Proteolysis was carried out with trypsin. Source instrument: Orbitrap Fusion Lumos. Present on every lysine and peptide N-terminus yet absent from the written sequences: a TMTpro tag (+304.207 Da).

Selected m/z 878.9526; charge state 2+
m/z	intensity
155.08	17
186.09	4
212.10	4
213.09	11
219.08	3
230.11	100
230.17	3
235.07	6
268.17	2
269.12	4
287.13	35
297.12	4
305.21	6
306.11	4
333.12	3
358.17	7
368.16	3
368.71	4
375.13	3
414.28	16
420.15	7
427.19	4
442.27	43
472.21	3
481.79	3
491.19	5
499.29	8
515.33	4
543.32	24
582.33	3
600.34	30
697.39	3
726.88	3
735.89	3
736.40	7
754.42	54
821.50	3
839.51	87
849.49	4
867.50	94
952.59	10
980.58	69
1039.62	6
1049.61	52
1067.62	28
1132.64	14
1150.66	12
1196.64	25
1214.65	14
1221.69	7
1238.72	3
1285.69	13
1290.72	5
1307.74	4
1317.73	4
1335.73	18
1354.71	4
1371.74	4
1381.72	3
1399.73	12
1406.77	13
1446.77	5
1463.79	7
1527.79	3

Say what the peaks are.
{"y2": 230.11, "y3": 287.13, "y4": 358.17, "y5": 472.21, "b1": 442.27, "b2": 543.32, "b3": 600.34, "b4": 697.39, "b5": 754.42, "b6": 867.50, "b7": 980.58, "b8": 1067.62, "b9": 1214.65, "b10": 1285.69, "b11": 1399.73, "b12²⁺": 735.89, "b13": 1527.79, "y2-H2O": 212.10, "y2-NH3": 213.09, "y3-H2O": 269.12, "b3-H2O": 582.33, "b6-H2O": 849.49, "b7-H2O²⁺": 481.79, "b8-H2O": 1049.61, "b9-CH4SO": 1150.66, "b9-H2O": 1196.64, "b10-CH4SO": 1221.69, "b11-CH4SO": 1335.73, "b11-H2O": 1381.72, "b12-CH4SO": 1406.77, "b12-H2O²⁺": 726.88, "b13-CH4SO": 1463.79, "a1": 414.28, "a2": 515.33, "a6": 839.51, "a7": 952.59, "a8": 1039.62, "a11": 1371.74, "int GP": 155.08, "int AN": 186.09, "int M[Oxidation]A": 219.08, "int SM[Oxidation]": 235.07, "int PGI": 268.17, "int SM[Oxidation]A": 306.11, "int M[Oxidation]AN": 333.12, "int SM[Oxidation]AN": 420.15, "cleaved tag": 305.21}

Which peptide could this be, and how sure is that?
1. HTGPGILSM[Oxidation]ANAGPN - 99%

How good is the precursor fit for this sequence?
The theoretical m/z is 878.9522, which gives an error of +0.4 ppm.

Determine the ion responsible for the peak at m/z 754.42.
What appears at m/z 754.42 is b5, namely the first 5 residues (HTGPG), charge 1+.